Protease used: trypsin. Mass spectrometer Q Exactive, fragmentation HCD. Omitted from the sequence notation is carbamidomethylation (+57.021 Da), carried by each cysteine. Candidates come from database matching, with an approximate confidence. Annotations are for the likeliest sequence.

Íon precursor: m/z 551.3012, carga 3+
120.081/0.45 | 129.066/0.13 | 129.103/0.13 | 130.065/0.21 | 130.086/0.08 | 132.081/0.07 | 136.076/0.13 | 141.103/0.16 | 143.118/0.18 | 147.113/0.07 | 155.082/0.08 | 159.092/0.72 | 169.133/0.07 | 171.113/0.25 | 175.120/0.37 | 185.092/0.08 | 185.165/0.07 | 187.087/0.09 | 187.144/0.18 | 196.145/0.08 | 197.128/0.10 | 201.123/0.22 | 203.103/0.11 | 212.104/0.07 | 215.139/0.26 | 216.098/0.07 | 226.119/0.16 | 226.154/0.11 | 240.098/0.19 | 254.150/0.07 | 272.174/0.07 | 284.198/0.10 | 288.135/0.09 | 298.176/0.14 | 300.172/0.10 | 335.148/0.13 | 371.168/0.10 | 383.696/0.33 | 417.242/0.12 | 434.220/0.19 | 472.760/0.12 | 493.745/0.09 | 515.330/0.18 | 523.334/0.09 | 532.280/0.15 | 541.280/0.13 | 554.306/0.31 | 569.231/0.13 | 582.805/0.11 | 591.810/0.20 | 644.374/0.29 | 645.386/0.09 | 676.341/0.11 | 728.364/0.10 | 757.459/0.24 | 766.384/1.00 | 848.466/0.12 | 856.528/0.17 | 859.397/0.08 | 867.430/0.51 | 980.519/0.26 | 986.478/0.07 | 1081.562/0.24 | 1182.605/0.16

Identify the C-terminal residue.
Arginine [R].

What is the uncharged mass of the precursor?
The neutral mass is 1650.882 Da, from (m/z − 1.00728) × 3.

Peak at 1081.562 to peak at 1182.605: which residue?
Spacing 101.043 -> threonine (T), residue mass 101.048.

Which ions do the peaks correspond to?
a(2)+	143.118
imm W	159.092
b(2)+	171.113
y(1)+	175.120
internal TT-H2O	185.092
internal TL-CO	187.144
internal TL-H2O	197.128
internal TT	203.103
internal TL	215.139
internal IW-CO	272.174
b(3)+	284.198
internal WT	288.135
internal IW	300.172
y(6)++	383.696
y(3)+	417.242
y(7)++	434.220
y(9)-H2O++	532.280
y(9)++	541.280
y(4)+	554.306
y(10)-H2O++	582.805
y(10)++	591.810
y(11)-NH3++	676.341
y(6)+	766.384
y(7)+	867.430
y(8)+	980.519
y(9)+	1081.562
y(10)+	1182.605

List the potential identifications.
IGIWTTLTPDHLER
Estimated probability: 99%

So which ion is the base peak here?
m/z 766.384 = y(6)+; the last 6 residues (PDHLER), charge 1+.